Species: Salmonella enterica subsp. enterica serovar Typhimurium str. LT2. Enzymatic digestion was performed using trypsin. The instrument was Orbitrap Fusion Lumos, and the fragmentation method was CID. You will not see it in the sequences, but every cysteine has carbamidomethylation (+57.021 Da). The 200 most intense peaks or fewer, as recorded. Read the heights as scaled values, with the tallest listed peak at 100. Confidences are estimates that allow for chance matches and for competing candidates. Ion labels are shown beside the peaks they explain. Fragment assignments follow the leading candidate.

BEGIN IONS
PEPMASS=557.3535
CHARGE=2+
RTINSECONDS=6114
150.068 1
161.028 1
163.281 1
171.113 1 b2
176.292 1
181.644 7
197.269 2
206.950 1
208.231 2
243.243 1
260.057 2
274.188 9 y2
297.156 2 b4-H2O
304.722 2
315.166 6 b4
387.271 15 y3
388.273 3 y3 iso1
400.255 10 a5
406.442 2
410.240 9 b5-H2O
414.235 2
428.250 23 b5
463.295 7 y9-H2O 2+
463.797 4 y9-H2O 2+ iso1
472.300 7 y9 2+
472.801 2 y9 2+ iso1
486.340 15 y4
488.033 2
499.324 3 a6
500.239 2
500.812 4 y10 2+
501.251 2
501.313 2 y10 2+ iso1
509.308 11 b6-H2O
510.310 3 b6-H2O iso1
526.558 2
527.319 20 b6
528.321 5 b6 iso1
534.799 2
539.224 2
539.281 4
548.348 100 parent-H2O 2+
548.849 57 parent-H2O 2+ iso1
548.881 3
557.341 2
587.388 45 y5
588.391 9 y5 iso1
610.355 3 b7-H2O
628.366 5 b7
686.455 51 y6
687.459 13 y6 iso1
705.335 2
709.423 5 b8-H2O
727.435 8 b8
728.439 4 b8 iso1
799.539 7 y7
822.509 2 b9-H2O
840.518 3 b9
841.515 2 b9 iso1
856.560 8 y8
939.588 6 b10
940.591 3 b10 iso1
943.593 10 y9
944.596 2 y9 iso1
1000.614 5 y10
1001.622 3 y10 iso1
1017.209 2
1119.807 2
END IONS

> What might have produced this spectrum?
IGSGLVTVIVR
How sure: 0.99

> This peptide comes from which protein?
Bacterial microcompartment shell protein PduA (pduA, P0A1C7, Salmonella typhimurium), residues 38 to 48; the same sequence is also encoded elsewhere (other genes: 3).